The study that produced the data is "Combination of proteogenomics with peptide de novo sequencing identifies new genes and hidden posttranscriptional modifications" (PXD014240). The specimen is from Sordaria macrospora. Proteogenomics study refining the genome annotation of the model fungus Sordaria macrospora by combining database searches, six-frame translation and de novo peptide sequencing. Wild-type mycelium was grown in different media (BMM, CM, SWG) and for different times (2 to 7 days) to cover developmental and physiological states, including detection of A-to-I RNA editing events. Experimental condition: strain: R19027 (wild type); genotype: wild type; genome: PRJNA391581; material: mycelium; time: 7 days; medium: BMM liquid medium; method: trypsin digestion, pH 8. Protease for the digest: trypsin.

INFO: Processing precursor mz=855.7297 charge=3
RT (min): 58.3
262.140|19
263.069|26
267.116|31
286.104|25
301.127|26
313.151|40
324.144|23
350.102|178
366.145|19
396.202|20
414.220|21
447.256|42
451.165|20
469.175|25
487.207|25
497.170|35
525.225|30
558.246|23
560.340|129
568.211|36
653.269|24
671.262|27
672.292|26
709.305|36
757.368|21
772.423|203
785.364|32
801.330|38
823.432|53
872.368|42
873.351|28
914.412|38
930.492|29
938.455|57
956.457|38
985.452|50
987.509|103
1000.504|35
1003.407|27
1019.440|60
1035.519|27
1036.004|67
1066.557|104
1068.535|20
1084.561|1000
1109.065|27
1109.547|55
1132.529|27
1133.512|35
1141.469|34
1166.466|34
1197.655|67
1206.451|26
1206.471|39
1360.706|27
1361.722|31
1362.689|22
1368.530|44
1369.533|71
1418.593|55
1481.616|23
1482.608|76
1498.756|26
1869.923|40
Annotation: y11 at 1084.561, y7 at 772.423, b3 at 350.102, y5 at 560.340, y11-H2O at 1066.557, y10 at 987.509, b11 isotope at 1369.533, y12 at 1197.655, b11 at 1368.530, y4 at 447.256, int. PGGT at 313.151, b5 at 568.211, b4 at 497.170, b10-CH4SO at 1141.469, y9 at 930.492, y13 at 1360.706, int. DM(ox) at 263.069, int. HY at 301.127, int. WHY at 487.207, a4 at 469.175, b3-CH4SO at 286.104, b12 at 1481.616, int. AWHY at 558.246, int. WH at 324.144, y2 at 262.140, int. M(ox)FA at 366.145
Ranking:
- SDM(ox)FAENAWHYIPGGTPDLGKDK - 99%
Explained intensity: 64% | Cleavages seen: 12 of 22